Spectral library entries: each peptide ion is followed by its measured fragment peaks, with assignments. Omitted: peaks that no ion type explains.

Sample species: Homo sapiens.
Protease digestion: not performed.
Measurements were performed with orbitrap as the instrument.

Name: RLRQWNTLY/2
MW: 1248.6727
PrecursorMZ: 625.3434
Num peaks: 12
136.076 197 imm Y
159.092 53 imm W
182.081 77 y1+
537.326 74 b4-NH3+
723.405 70 b5-NH3+
740.431 31 b5+
837.448 160 b6-NH3+
854.475 50 b6+
927.527 210 a7+
938.495 162 b7-NH3+
955.521 77 b7+
1249.682 999 p+
ID confidence: 0.99

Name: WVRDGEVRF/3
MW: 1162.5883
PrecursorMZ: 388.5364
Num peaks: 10
112.087 96 imm R-NH3
120.081 331 imm F
159.092 753 imm W
166.086 135 y1+
305.161 80 y2-NH3+
322.187 121 y2+
421.256 259 y3+
607.319 105 y5+
722.346 285 y6+
977.516 999 y8+
ID confidence: 0.99

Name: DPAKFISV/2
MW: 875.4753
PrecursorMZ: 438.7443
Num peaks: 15
118.086 999 y1+
120.081 702 imm F
185.092 655 a2+
205.118 777 y2+
213.087 299 b2+
266.114 147 b3-H2O+
284.124 263 b3+
297.192 171 int. PAK
347.208 168 int. AKF
412.219 208 b4+
444.261 355 int. PAKF
541.277 182 b5-H2O+
559.287 461 b5+
664.402 167 y6+
761.454 145 y7+
ID confidence: 0.99

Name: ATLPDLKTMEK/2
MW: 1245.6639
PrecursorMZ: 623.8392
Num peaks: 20
129.102 436 y1-H2O+
130.087 89 y1-NH3+
145.097 109 a2+
147.113 98 y1+
173.092 165 b2+
185.092 62 int. PD-CO
213.087 244 int. PD
242.186 59 int. LK
258.145 58 y2-H2O+
268.166 102 b3-H2O+
326.171 162 int. LPD
407.195 76 y3+
454.266 110 int. PDLK
508.243 241 y4+
555.313 80 int. PDLKT
636.338 116 y5+
749.424 277 y6+
864.450 241 y7+
943.493 69 y8-H2O+
961.502 999 y8+
ID confidence: 0.99